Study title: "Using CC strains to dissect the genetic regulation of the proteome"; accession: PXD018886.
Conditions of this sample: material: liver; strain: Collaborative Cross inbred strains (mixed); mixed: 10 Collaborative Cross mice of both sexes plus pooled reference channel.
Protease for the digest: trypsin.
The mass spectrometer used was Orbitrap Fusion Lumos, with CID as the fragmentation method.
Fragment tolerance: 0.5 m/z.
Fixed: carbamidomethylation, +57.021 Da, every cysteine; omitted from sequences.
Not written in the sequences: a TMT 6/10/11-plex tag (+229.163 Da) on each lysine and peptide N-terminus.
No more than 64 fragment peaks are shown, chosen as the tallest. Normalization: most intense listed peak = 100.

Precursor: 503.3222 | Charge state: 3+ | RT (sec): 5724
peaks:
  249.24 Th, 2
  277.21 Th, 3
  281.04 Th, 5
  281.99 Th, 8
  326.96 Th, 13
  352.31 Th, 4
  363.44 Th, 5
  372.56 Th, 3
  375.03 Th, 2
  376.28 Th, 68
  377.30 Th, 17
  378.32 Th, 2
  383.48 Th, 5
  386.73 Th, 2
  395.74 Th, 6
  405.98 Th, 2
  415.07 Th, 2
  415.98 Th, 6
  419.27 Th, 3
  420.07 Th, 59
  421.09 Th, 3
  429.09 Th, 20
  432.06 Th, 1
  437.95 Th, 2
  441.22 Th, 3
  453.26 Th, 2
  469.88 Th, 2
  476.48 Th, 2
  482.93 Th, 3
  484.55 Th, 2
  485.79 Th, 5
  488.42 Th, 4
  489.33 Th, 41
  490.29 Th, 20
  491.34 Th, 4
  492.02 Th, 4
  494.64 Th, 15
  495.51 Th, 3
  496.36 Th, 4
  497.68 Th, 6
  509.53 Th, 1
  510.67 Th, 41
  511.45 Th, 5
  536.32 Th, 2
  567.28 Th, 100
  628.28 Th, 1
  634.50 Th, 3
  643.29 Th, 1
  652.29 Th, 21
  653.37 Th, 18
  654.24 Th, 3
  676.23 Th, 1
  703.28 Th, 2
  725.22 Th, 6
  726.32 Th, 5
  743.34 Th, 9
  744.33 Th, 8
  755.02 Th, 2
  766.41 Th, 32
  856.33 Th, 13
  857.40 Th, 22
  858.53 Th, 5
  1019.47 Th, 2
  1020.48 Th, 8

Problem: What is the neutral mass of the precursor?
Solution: The m/z less the proton mass (1.00728), all multiplied by 3, is 1506.945 Da.

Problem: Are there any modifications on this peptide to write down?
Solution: No, nothing to report.

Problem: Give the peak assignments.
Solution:
  567.28 b8^2
  376.28 y1
  420.07 b6-H2O^2
  510.67 b7^2
  489.33 y2
  652.29 y3
  429.09 b6^2
  377.30 y1 13C
  856.33 b6
  326.96 y3^2
  743.34 b5
  1019.47 b7

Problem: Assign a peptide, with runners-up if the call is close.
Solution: ALDLTLYLK
Probability: 0.99